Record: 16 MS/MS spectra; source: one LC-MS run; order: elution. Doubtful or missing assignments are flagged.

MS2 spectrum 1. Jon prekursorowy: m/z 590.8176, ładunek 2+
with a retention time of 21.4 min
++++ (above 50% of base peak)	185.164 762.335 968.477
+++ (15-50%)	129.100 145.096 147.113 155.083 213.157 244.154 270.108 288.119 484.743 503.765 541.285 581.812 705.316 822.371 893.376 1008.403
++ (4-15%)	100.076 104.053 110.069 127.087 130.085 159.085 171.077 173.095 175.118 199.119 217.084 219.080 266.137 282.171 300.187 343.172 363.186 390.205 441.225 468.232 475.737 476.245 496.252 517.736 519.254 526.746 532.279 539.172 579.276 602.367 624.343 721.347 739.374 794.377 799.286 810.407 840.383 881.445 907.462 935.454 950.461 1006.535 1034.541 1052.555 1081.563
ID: VLSAADKNNVK, carrying a sodium ion in place of a proton (+21.982 Da) at an undetermined site 90%
Neutral mass: 1179.621 Da
Annotated peaks: y1 at 147.113 | y5 at 602.367 | y6 at 739.374 | y7 at 810.407 | y8 at 881.445 | y8^2 at 441.225 | y9 at 968.477 | y9^2 at 484.743 | y10 at 1081.563 | y10^2 at 541.285 | b2 at 213.157 | b6 at 579.276 | b9 at 935.454 | b9^2 at 468.232 | y1-NH3 at 130.085 | y9-H2O at 950.461 | y9-H2O^2 at 475.737 | y10-H2O^2 at 532.279 | a2 at 185.164 | a9 at 907.462 | parent-H2O^2 at 581.812

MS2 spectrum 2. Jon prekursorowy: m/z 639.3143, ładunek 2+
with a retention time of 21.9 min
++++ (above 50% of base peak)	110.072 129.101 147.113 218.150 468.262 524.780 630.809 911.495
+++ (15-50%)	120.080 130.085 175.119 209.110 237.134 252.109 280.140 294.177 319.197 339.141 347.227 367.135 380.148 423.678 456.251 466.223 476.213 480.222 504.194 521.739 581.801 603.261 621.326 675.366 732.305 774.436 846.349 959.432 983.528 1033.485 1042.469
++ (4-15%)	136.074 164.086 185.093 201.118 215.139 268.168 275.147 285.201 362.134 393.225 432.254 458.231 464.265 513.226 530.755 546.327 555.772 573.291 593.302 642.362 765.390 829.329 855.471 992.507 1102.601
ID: N[+0.9840]NHHVENITAK 90% or NN[+0.9840]HHVENITAK 10%
Formula: C53H84N18O19
Backbone bonds with an ion: 10 of 10
Neutral mass: 1276.614 Da
Annotated peaks for the first candidate: y1 at 147.113 | y2 at 218.150 | y3 at 319.197 | y5 at 546.327 | y6 at 675.366 | y7 at 774.436 | y8 at 911.495 | y8^2 at 456.251 | y9^2 at 524.780 | y10^2 at 581.801 | b3 at 367.135 | b4 at 504.194 | b5 at 603.261 | b6 at 732.305 | b7 at 846.349 | b7^2 at 423.678 | b8 at 959.432 | b8^2 at 480.222 | y1-H2O at 129.101 | y1-NH3 at 130.085 | y10-NH3^2 at 573.291 | b7-NH3 at 829.329 | b9-H2O at 1042.469 | b9-H2O^2 at 521.739 | a3 at 339.141 | parent-NH3^2 at 630.809 | IT internal at 215.139 | HV internal at 237.134 | NH internal at 252.109 | H immonium at 110.072

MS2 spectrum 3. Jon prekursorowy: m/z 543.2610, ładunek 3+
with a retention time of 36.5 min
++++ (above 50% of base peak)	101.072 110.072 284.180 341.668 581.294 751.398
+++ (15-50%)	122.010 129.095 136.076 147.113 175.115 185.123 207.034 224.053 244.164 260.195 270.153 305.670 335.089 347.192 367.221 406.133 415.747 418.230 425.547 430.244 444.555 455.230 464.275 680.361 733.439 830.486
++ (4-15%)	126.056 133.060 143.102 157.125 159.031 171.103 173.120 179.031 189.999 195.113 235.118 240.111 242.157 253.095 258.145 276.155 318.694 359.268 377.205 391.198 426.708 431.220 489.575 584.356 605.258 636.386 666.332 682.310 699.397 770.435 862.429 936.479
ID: RVSSHDVAGLHDGYGG at M+1 50% or another sequence or form 50%
Neutral mass: 1626.761 Da (M+1 peak)
Annotated peaks: y2 at 133.060 | b4 at 430.244 | b6^2 at 341.668 | b7^2 at 391.198 | b9^2 at 455.230 | b13^2 at 666.332 | H immonium at 110.072 | Y immonium at 136.076

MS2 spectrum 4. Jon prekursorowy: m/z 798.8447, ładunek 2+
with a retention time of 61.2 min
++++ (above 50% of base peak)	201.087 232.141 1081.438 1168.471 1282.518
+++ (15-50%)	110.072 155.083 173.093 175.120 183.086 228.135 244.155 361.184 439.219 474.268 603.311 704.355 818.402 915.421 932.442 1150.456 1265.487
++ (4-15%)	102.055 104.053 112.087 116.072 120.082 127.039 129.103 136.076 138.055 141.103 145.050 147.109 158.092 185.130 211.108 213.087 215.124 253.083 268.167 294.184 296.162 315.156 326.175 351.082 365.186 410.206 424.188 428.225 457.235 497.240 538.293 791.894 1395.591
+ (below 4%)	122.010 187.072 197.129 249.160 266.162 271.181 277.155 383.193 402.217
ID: EALNSC[+45.9877]NNTEIEGR at M+1 99%
Formula: C61H102N20O26S2
Backbone bonds with an ion: 12 of 13
Source protein: Nucleolin (NCL, P15771)
Neutral mass: 1595.675 Da (M+1 peak)
Annotated peaks: y1 at 175.120 | y2 at 232.141 | y3 at 361.184 | y4 at 474.268 | y5 at 603.311 | y6 at 704.355 | y7 at 818.402 | y8 at 932.442 | y9 at 1081.438 | y10 at 1168.471 | y11 at 1282.518 | y12 at 1395.591 | b2 at 201.087 | y1-NH3 at 158.092 | y4-NH3 at 457.235 | y8-NH3 at 915.421 | y10-H2O at 1150.456 | y11-NH3 at 1265.487 | b3-H2O at 296.162 | b4-H2O at 410.206 | b5-H2O at 497.240 | a1 at 102.055 | a2 at 173.093 | AL internal at 185.130 | EG internal at 187.072 | LN internal at 228.135 | NSC[+45.9877] internal at 351.082 | R-NH3 immonium at 112.087

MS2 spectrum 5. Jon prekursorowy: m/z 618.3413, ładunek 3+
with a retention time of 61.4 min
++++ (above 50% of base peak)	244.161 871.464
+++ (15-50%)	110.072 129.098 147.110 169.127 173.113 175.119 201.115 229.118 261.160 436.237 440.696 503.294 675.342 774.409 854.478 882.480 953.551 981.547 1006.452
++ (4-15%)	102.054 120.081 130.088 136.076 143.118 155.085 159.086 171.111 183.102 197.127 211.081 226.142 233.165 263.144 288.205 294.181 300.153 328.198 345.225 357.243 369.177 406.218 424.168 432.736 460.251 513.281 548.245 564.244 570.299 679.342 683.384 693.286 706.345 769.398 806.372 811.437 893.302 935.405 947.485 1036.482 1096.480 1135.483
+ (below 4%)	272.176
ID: LRQDGIQAVPVGDSAAVR at M+1 99%
Formula: C78H134N26O26
Backbone bonds with an ion: 11 of 17
Source protein: Desmoplakin spectrin-like domain-containing protein (LOC107050955, A0A8V0Y0I0)
Neutral mass: 1852.002 Da (M+1 peak)
Annotated peaks: y1 at 175.119 | y3 at 345.225 | y5 at 503.294 | y7 at 675.342 | y8 at 774.409 | y9 at 871.464 | y9^2 at 436.237 | b4 at 513.281 | b5 at 570.299 | b6 at 683.384 | b7 at 811.437 | b8 at 882.480 | b9 at 981.547 | y3-NH3 at 328.198 | b8-H2O^2 at 432.736 | a9 at 953.551 | PVGD internal at 369.177

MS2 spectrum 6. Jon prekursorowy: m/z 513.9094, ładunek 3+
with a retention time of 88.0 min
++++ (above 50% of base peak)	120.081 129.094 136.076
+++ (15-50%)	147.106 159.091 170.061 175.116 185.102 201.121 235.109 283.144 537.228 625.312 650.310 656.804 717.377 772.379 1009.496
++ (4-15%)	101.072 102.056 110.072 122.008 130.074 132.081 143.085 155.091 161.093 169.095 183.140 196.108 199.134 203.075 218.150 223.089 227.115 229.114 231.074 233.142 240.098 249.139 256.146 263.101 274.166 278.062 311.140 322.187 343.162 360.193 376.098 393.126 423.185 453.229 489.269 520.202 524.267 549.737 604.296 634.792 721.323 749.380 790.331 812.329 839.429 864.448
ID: DDNGKPYVLNC[+45.9877]VR at M+1 99%
Formula: C64H103N19O21S2
Backbone bonds with an ion: 6 of 12
Source protein: Aspartate aminotransferase (GOT2, A0A8V0ZJT8)
Neutral mass: 1538.706 Da (M+1 peak)
Annotated peaks: y1 at 175.116 | y3 at 423.185 | y4 at 537.228 | y5 at 650.310 | y6 at 749.380 | y8 at 1009.496 | b7 at 790.331 | y4-NH3 at 520.202 | PYV internal at 360.193 | Y immonium at 136.076

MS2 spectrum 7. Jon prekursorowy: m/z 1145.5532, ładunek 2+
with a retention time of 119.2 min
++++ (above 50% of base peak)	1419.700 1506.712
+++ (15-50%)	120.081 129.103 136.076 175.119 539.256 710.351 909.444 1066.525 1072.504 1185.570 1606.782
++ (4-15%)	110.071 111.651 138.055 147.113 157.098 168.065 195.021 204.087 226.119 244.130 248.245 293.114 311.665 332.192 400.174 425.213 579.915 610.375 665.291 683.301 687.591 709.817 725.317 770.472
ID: GVSFYEVSPHLYAIADNSYR at M+2 99%
Formula: C105H150N26O32
Backbone bonds with an ion: 12 of 19
Source protein: Unconventional myosin-Ic (MYO1C, Q5ZLA6)
Neutral mass: 2289.092 Da (M+2 peak)
Annotated peaks: y1 at 175.119 | y3 at 425.213 | y4 at 539.256 | y6 at 725.317 | y8 at 909.444 | y9 at 1072.504 | y10 at 1185.570 | y12 at 1419.700 | y12^2 at 710.351 | y13 at 1506.712 | y18^2 at 1066.525 | b2 at 157.098 | b3 at 244.130 | b6 at 683.301 | b3-H2O at 226.119 | b6-H2O at 665.291 | a2 at 129.103 | YE internal at 293.114 | H immonium at 110.071 | F immonium at 120.081 | Y immonium at 136.076

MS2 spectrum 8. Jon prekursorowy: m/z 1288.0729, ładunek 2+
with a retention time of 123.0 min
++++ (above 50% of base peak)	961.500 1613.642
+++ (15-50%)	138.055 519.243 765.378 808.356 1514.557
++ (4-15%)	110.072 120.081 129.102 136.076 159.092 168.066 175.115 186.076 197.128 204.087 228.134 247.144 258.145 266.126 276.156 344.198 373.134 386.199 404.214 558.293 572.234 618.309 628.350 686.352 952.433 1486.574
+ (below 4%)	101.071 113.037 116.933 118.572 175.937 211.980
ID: VQDNDVHQC[+45.9877]DAGWVPVFVDQEK at M+1 99%
Formula: C111H164N30O37S2
Backbone bonds with an ion: 11 of 21
Source protein: Cytosolic Fe-S cluster assembly factor NUBP2 (NUBP2, Q5ZKV4)
Neutral mass: 2574.131 Da (M+1 peak)
Annotated peaks: y2 at 276.156 | y3 at 404.214 | y4 at 519.243 | y5 at 618.309 | y6 at 765.378 | y8 at 961.500 | y16^2 at 952.433 | b2 at 228.134 | b5 at 572.234 | b7 at 808.356 | b13 at 1514.557 | b14 at 1613.642 | y1-H2O at 129.102 | y2-H2O at 258.145 | y3-H2O at 386.199 | VP internal at 197.128 | VF internal at 247.144 | HQ internal at 266.126 | PVF internal at 344.198 | DQE internal at 373.134 | PVFVD internal at 558.293 | PVFVDQ internal at 686.352 | Q immonium at 101.071 | H immonium at 110.072 | F immonium at 120.081 | W immonium at 159.092

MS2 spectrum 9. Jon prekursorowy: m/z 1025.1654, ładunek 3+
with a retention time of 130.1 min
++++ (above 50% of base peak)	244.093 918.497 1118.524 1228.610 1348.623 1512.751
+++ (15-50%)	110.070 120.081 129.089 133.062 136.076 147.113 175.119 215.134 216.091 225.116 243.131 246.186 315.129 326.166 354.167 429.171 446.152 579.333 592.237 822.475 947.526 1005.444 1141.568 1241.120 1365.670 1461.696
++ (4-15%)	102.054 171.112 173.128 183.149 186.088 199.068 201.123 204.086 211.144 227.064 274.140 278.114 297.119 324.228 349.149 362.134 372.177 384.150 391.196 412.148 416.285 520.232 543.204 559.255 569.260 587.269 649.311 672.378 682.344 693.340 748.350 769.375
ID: DQANYSINTDDPLIFNSNIDKDYGIVK at M+1 90%
Formula: C135H206N34O48
Backbone bonds with an ion: 10 of 26
Source protein: Adenosine deaminase (ADA, Q5ZKP6)
Neutral mass: 3072.474 Da (M+1 peak)
Annotated peaks: y1 at 147.113 | y2 at 246.186 | y4 at 416.285 | y7 at 822.475 | y13 at 1512.751 | y16^2 at 918.497 | y22^2 at 1241.120 | b2 at 244.093 | b3 at 315.129 | b4 at 429.171 | b5 at 592.237 | b2-NH3 at 227.064 | b3-H2O at 297.119 | b4-NH3 at 412.148 | b24-H2O^2 at 1348.623 | GI internal at 171.112 | SI-CO internal at 173.128 | PL-CO internal at 183.149 | AN internal at 186.088 | SI internal at 201.123 | PL internal at 211.144 | NY internal at 278.114 | PLI internal at 324.228 | ANY internal at 349.149 | NTDD internal at 446.152 | F immonium at 120.081 | Y immonium at 136.076

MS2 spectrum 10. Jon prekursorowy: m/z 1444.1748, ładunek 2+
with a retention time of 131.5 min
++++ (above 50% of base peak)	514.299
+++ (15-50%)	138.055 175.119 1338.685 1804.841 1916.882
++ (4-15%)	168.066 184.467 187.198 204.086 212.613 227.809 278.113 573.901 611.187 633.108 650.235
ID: YNEENYGVISTYDSSLSSYTVPLER at M+1 90%
Formula: C127H188N30O47
Backbone bonds with an ion: 6 of 24
Source protein: Ataxin 2 (ATXN2, A0A8V1A9A2)
Neutral mass: 2886.335 Da (M+1 peak)
Annotated peaks: y1 at 175.119 | y4 at 514.299 | y12 at 1338.685 | y16 at 1804.841 | b2 at 278.113 | b5 at 650.235

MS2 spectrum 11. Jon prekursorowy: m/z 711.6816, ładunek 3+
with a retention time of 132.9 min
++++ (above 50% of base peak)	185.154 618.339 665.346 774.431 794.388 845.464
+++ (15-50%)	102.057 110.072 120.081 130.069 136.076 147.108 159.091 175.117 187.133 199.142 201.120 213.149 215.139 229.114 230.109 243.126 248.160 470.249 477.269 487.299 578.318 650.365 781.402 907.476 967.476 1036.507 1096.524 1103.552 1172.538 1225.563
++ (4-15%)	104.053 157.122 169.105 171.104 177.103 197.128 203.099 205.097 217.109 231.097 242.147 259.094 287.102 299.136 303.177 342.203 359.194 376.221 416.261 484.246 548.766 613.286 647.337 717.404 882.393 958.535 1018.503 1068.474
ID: LTGLHQMWEELESTTQTK at M+1 99%
Formula: C92H146N24O32S
Backbone bonds with an ion: 12 of 17
Source protein: Spectrin beta chain (SPTBN1, A0A1D5PJY1)
Neutral mass: 2132.023 Da (M+1 peak)
Annotated peaks: y2 at 248.160 | y3 at 376.221 | y4 at 477.269 | y5 at 578.318 | y6 at 665.346 | y7 at 794.388 | y8 at 907.476 | y9 at 1036.507 | b2 at 215.139 | b6 at 650.365 | b7 at 781.402 | b8 at 967.476 | b8^2 at 484.246 | b9 at 1096.524 | b9^2 at 548.766 | b10 at 1225.563 | b10^2 at 613.286 | y3-NH3 at 359.194 | y6-H2O at 647.337 | y9-H2O at 1018.503 | b2-H2O at 197.128 | E immonium at 102.057 | M immonium at 104.053 | H immonium at 110.072 | W immonium at 159.091

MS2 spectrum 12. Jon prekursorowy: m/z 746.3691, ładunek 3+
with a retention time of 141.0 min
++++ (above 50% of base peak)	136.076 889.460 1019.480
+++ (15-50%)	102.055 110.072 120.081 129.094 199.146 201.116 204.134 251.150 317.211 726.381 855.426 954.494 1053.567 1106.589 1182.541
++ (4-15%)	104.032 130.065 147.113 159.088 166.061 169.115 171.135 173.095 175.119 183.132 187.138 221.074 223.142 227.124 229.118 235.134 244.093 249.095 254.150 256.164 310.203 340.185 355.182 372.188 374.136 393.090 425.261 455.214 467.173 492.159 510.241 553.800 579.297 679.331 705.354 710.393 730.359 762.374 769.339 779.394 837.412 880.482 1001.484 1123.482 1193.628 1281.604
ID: LHPELDGQEYVVEFDFLGK at M+2 99%
Formula: C104H151N23O32
Backbone bonds with an ion: 10 of 18
Neutral mass: 2236.085 Da (M+2 peak)
Annotated peaks: y1 at 147.113 | y2 at 204.134 | y6 at 726.381 | y7 at 855.426 | y8 at 954.494 | y9 at 1053.567 | b2 at 251.150 | b6 at 705.354 | b7 at 762.374 | b9 at 1019.480 | b9^2 at 510.241 | b10 at 1182.541 | b11 at 1281.604 | y6-NH3^2 at 355.182 | y7-H2O at 837.412 | LD internal at 229.118 | PEL internal at 340.185 | PELD internal at 455.214 | E immonium at 102.055 | H immonium at 110.072 | F immonium at 120.081 | Y immonium at 136.076

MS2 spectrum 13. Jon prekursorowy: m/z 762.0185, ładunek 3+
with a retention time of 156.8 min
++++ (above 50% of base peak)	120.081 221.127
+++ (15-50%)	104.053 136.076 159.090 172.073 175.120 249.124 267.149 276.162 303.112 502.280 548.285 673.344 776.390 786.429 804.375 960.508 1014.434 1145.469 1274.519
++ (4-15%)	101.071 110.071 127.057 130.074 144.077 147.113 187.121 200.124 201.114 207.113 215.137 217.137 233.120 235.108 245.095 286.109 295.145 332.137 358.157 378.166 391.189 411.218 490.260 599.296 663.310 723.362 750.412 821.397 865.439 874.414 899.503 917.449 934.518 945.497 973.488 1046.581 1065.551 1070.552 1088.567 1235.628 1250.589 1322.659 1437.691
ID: NGMIEDWDSFQAILDHTYK at M+1 99%
Formula: C102H147N25O33S
Backbone bonds with an ion: 12 of 18
Source protein: Actin like 6A (ACTL6A, A0A8V0YYJ9)
Neutral mass: 2283.034 Da (M+1 peak)
Annotated peaks: y1 at 147.113 | y3 at 411.218 | y4 at 548.285 | y5 at 663.310 | y6 at 776.390 | y8 at 960.508 | y9 at 1088.567 | y10 at 1235.628 | y11 at 1322.659 | y12 at 1437.691 | b2 at 172.073 | b3 at 303.112 | y9-H2O at 1070.552 | a2 at 144.077 | SF-CO internal at 207.113 | SF internal at 235.108 | IED internal at 358.157 | Q immonium at 101.071 | M immonium at 104.053 | H immonium at 110.071 | F immonium at 120.081 | Y immonium at 136.076 | W immonium at 159.090

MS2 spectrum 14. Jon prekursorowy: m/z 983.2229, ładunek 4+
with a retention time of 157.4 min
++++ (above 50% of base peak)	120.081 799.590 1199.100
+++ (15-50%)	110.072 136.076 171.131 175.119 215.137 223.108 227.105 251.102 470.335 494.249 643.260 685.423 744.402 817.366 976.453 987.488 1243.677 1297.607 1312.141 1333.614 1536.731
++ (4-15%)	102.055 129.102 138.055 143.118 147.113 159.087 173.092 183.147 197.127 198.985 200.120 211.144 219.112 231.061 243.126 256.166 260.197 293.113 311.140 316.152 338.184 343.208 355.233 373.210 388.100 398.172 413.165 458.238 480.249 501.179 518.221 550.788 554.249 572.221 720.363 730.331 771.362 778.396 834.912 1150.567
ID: EIEEAAQFATTDPEPPLEELGNHIYFNEPPFEVR at M+1 60% or another sequence or form 40%
Neutral mass: 3928.862 Da (M+1 peak)
Annotated peaks: y1 at 175.119 | y6 at 744.402 | y8 at 987.488 | y8^2 at 494.249 | y10 at 1297.607 | y19^2 at 1150.567 | y20^2 at 1199.100 | y22^2 at 1312.141 | b7 at 771.362 | b5-H2O at 554.249 | a1 at 102.055 | a2 at 215.137 | AT internal at 173.092 | PL-CO internal at 183.147 | PL internal at 211.144 | FA internal at 219.112 | PE internal at 227.105 | YF internal at 311.140 | H immonium at 110.072 | F immonium at 120.081 | Y immonium at 136.076

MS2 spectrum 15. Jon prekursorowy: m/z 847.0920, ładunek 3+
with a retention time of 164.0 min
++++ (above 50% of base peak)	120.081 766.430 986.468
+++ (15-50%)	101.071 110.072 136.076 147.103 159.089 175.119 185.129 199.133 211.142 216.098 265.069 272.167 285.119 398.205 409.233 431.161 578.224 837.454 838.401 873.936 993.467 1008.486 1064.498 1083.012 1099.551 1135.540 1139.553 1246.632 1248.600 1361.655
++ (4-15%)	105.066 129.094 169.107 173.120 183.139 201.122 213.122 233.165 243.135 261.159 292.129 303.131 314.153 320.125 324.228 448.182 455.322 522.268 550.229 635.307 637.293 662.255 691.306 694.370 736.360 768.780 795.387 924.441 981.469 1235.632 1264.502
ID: SQSIVPC[+45.9877]TVSQLLAAEQVDEAFR at M+2 90%
Formula: C108H177N29O37S2
Backbone bonds with an ion: 9 of 22
Neutral mass: 2538.254 Da (M+2 peak)
Annotated peaks: y1 at 175.119 | y4 at 522.268 | y5 at 637.293 | y6 at 736.360 | y8 at 993.467 | y9 at 1064.498 | y10 at 1135.540 | b2 at 216.098 | b3 at 303.131 | b3-H2O at 285.119 | b4-H2O at 398.205 | Q immonium at 101.071 | F immonium at 120.081

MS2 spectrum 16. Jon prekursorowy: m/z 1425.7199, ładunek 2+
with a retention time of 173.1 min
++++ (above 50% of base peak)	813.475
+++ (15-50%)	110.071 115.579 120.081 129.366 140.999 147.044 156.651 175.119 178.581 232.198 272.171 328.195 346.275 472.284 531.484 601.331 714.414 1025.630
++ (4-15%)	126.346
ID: VVSTDVMQN[+0.9840]GDWTYQVLVVLETVPR at M+1 80% or VVSTDVMQ[+0.9840]NGDWTYQVLVVLETVPR at M+1 5% or another sequence or form 15%
Neutral mass: 2849.425 Da (M+1 peak)
Annotated peaks for the first candidate: y1 at 175.119 | y2 at 272.171 | y4 at 472.284 | y6 at 714.414 | y7 at 813.475 | y9 at 1025.630

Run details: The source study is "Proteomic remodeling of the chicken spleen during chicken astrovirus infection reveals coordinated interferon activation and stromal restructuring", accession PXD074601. Organism of origin: Gallus gallus. Experimental condition: strain: specific-pathogen-free White Leghorn; material: spleen; time: 4 days post-infection. Protease used: trypsin. Instrument used: Q Exactive.